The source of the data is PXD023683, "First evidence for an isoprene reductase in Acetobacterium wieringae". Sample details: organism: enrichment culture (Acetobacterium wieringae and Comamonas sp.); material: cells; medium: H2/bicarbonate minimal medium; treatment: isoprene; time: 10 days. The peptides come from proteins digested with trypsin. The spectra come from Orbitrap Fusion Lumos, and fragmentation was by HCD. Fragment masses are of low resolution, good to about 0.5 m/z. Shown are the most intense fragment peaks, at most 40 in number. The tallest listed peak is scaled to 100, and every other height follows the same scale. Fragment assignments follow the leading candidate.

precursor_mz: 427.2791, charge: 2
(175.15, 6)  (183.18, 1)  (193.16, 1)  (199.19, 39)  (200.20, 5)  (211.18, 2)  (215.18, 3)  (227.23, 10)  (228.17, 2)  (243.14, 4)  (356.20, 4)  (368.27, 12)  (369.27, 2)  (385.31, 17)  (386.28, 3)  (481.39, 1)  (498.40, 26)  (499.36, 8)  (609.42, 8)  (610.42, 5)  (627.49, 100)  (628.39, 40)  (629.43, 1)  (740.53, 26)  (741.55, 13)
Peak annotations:
175.15: y1
199.19: a2
227.23: b2
356.20: b3
368.27: y3-NH3
369.27: y3-NH3 isotope
385.31: y3
386.28: y3 isotope
481.39: y4-NH3
498.40: y4
499.36: y4 isotope
609.42: y5-H2O
627.49: y5
628.39: y5 isotope
740.53: y6
741.55: y6 isotope
Peptide: IIELPIR
Estimated confidence: near certain
Modified residues: none | Chemical formula: C40H72N10O10 | Monoisotopic mass: 852.5433 Da | Intensity explained: 93% | Bond coverage: 5 of 6 | Precursor neutral mass: 852.544 Da